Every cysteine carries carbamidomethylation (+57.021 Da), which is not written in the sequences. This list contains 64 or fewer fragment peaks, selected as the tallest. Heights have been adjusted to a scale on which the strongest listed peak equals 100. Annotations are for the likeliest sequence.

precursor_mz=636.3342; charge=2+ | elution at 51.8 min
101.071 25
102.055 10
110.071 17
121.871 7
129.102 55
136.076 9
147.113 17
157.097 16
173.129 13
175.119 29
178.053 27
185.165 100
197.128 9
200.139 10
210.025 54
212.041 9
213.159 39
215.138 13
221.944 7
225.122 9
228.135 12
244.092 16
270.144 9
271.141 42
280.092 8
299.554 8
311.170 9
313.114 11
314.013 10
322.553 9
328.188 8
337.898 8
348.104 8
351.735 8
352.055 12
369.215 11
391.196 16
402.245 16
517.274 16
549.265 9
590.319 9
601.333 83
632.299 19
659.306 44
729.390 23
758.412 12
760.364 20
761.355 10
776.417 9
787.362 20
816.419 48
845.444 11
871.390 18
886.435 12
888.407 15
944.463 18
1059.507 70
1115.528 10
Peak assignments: 175.119: y1 +R, 391.196: y3 +SE, 601.333: y5 +PI, 729.390: y6 +Q, 816.419: y7 +S, 1059.507: y9 +DQ, 213.159: b2 +LV, 328.188: b3 +D, 185.165: a2, 101.071: imm(Q), 102.055: imm(E)
Putative peptide: LVDQSQPISER (near certain, 99%)
PTMs: none
Formula: C53H90N16O20
Theoretical neutral mass: 1270.6517 Da
Error: +1.7 ppm
Bond coverage: 7 of 10
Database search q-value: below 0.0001

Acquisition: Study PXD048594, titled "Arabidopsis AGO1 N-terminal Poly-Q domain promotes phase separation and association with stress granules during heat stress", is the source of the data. organism=Arabidopsis thaliana. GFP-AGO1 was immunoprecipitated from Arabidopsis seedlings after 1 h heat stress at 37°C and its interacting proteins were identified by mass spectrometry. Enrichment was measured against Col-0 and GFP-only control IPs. For digestion, trypsin was used. Instrument for these spectra: Q Exactive Plus.